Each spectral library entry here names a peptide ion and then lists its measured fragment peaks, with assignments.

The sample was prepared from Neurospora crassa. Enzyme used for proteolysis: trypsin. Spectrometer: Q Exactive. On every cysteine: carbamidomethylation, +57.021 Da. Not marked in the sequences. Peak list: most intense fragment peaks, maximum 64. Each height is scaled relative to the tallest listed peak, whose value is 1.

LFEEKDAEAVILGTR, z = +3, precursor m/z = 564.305
101.072 [0.077]
102.056 [0.052] imm E
104.108 [0.293]
110.072 [0.254]
116.071 [0.050]
120.081 [0.956] imm F
129.103 [0.601]
130.087 [0.127]
136.076 [0.279]
143.118 [0.091] internal AV-CO
147.113 [0.174]
157.134 [0.149]
158.093 [0.173] y1-NH3
159.092 [0.085]
169.134 [0.113]
171.113 [0.084] internal AV
173.128 [0.117]
175.119 [0.484] y1
184.074 [0.451]
185.129 [0.124]
185.165 [0.220] internal VI-CO
187.145 [0.085]
197.128 [0.110]
199.181 [0.156] internal IL-CO
200.140 [0.107]
201.087 [0.045] internal AE
201.124 [0.105]
213.160 [0.080] internal VI
215.139 [0.080]
226.119 [0.043]
226.155 [0.052]
227.176 [0.094] internal IL
228.134 [0.043]
233.165 [0.504] a2
234.146 [0.043]
235.108 [0.046]
237.123 [0.042]
240.135 [0.100]
254.124 [0.113]
259.142 [0.043] y2-NH3
261.160 [0.192] b2
276.170 [0.048] y2
277.118 [0.116] internal FE
298.152 [0.047]
316.161 [0.163] y3-NH3
325.222 [0.051]
333.189 [0.835] y3
341.218 [0.129]
373.221 [0.048]
429.244 [0.091] y4-NH3
435.234 [0.094]
446.273 [1.000] y4
515.244 [0.052]
559.358 [0.836] y5
658.426 [0.197] y6
662.333 [0.043]
729.459 [0.262] y7
775.412 [0.093]
824.406 [0.144]
858.495 [0.113]
929.532 [0.126]
1033.478 [0.156] b9
1044.570 [0.181] y10
1132.554 [0.048] b10
Estimated confidence: confident

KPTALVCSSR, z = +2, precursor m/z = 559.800
101.071 [0.063]
101.108 [0.062] a1
102.055 [0.197]
110.072 [0.473]
115.087 [0.061]
116.071 [0.040]
120.081 [0.294]
129.103 [1.000]
130.087 [0.272]
133.043 [0.037] imm C(cam)
136.076 [0.278]
147.113 [0.381]
155.081 [0.040]
157.109 [0.044] y1-H2O
158.092 [0.050] y1-NH3
167.769 [0.036]
169.098 [0.040]
171.113 [0.083]
173.129 [0.062]
175.120 [0.326] y1
193.099 [0.042]
199.107 [0.081]
209.129 [0.045] b2-NH3
226.156 [0.174] b2
229.060 [0.039]
240.134 [0.056]
244.165 [0.055]
252.134 [0.067]
258.146 [0.073]
262.150 [0.044] y2
404.195 [0.049]
409.221 [0.055]
518.275 [0.052]
542.284 [0.047]
551.795 [0.045]
594.370 [0.161]
608.285 [0.088] y5
617.305 [0.041]
683.935 [0.048]
694.365 [0.185]
695.359 [0.058]
714.378 [0.053]
720.349 [0.081]
721.355 [0.097] y6
792.400 [0.225] y7
813.424 [0.061]
893.446 [0.215] y8
919.442 [0.065]
990.504 [0.415] y9
Estimated confidence: confident

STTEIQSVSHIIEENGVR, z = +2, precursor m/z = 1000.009
110.072 [0.231] imm H
129.103 [0.193]
147.113 [0.058]
171.077 [0.050] b2-H2O
175.119 [0.301] y1
185.092 [0.057]
189.088 [0.172] b2
198.087 [0.042] internal QS-H2O
199.072 [0.046]
201.123 [0.063]
213.088 [0.138] internal TE-H2O
216.099 [0.059] internal QS
225.100 [0.051] internal SH
225.125 [0.053]
231.098 [0.352] internal TE
242.150 [0.118] internal IQ
254.114 [0.268]
272.126 [0.479] b3-H2O
307.144 [0.060]
310.176 [0.075]
311.172 [0.070] internal IQS-H2O
314.135 [0.043]
326.173 [0.043] internal TEI-H2O
329.185 [0.042] internal IQS
338.185 [0.059] internal SHI
344.183 [0.067] internal TEI
353.181 [0.059]
373.174 [0.044]
383.157 [0.279]
391.182 [0.123] a4
401.168 [0.711] b4-H2O
419.178 [0.699] b4
440.215 [0.062]
445.254 [0.319] y4
495.168 [0.043]
496.242 [0.223]
504.264 [0.124] a5
522.229 [0.042]
532.260 [0.170] b5
574.295 [0.302] y5
587.269 [0.043]
703.338 [0.378] y6
726.374 [0.062]
791.418 [0.059]
816.423 [0.590] y7
817.416 [0.204]
929.506 [0.385] y8
930.498 [0.196]
991.485 [0.048]
1052.490 [0.071]
1066.565 [0.361] y9
1070.504 [0.044] b10
1136.583 [0.046]
1153.598 [1.000] y10
1155.596 [0.057]
1252.667 [0.320] y11
1253.650 [0.164]
1339.705 [0.586] y12
1449.759 [0.045] y13-H2O
1450.719 [0.144] y13-NH3
1451.685 [0.145]
1467.759 [0.434] y13
1580.836 [0.059] y14
1581.841 [0.098] y14 isotope
Estimated confidence: confident

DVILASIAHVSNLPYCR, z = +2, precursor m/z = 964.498
110.072 [0.371] imm H
120.081 [0.329]
129.103 [0.461]
130.086 [0.137]
136.076 [0.286] imm Y
147.113 [0.140]
155.082 [0.219]
171.112 [0.109]
175.120 [0.482] y1
183.149 [0.111] internal LP-CO
184.074 [0.210]
185.166 [0.096] internal VI-CO
187.109 [0.386] a2
187.144 [0.296]
199.180 [0.107] internal IL-CO
201.088 [0.098]
201.123 [0.149] internal SI
209.104 [0.098] internal AH
211.144 [0.124] internal LP
213.160 [0.112] internal VI
215.103 [0.849] b2
215.138 [0.345]
226.119 [0.119]
227.176 [0.185] internal IL
237.134 [0.165] internal HV
243.134 [0.196]
254.148 [0.108]
268.166 [0.501]
283.167 [0.087]
288.204 [0.454]
300.155 [0.115]
300.191 [0.155] a3
328.188 [1.000] b3
353.254 [0.148]
367.230 [0.116]
373.216 [0.098]
383.155 [0.219]
397.206 [0.122]
399.224 [0.218]
441.273 [0.351] b4
468.241 [0.116]
510.295 [0.199] b10++
512.303 [0.162] b5
530.222 [0.147]
573.276 [0.144] y9++
578.240 [0.129] y4-NH3
581.329 [0.267] b6-H2O
595.268 [0.547] y4
599.336 [0.120] b6
708.340 [0.122] y5
776.385 [0.110]
909.425 [0.634] y7
1008.495 [0.417] y8
1009.483 [0.148]
1018.476 [0.122]
1145.555 [0.584] y9
1165.539 [0.147]
1216.591 [0.526] y10
1267.622 [0.097]
1329.638 [0.112]
1415.627 [0.145]
1416.700 [0.256] y12
1487.736 [0.185] y13
1488.710 [0.131]
Estimated confidence: probable